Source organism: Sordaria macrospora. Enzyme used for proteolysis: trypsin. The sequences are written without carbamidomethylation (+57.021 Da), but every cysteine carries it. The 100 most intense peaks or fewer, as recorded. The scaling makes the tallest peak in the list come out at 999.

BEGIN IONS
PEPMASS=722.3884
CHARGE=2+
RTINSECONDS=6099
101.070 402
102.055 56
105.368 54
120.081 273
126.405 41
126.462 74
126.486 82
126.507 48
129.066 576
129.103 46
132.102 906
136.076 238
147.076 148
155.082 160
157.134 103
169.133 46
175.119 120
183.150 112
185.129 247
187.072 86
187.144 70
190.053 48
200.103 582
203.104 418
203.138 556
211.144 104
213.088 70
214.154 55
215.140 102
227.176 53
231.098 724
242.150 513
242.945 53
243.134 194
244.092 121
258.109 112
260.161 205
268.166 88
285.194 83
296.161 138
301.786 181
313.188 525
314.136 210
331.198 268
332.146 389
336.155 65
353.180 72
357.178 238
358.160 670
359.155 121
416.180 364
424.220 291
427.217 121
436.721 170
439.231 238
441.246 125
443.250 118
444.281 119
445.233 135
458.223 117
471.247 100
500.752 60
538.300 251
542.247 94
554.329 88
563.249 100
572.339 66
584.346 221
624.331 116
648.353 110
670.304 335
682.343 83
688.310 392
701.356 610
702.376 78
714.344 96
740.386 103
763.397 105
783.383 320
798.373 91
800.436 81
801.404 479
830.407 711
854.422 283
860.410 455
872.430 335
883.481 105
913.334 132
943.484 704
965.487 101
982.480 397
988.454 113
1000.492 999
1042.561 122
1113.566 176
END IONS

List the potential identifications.
TETIDQLAQLAGAL
Posterior probability: 0.99

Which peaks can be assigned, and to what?
1000.492 = b9, 132.102 = y1, 231.098 = b2, 200.103 = int AGA, 203.138 = y2, 313.188 = y4-H2O, 242.150 = y3-H2O, 801.404 = b7, 203.104 = a2, 101.070 = immonium Q, 982.480 = b9-H2O, 688.310 = b6, 332.146 = b3, 872.430 = b8, 670.304 = b6-H2O, 783.383 = b7-H2O, 854.422 = b8-H2O, 331.198 = y4, 185.129 = y2-H2O, 357.178 = int IDQ, 314.136 = b3-H2O, 260.161 = y3, 1113.566 = b10, 445.233 = b4, 441.246 = int QLAQ, 427.217 = b4-H2O, 444.281 = y5, 458.223 = int TIDQ, 542.247 = b5-H2O, 213.088 = b2-H2O, 572.339 = y6, 102.055 = immonium E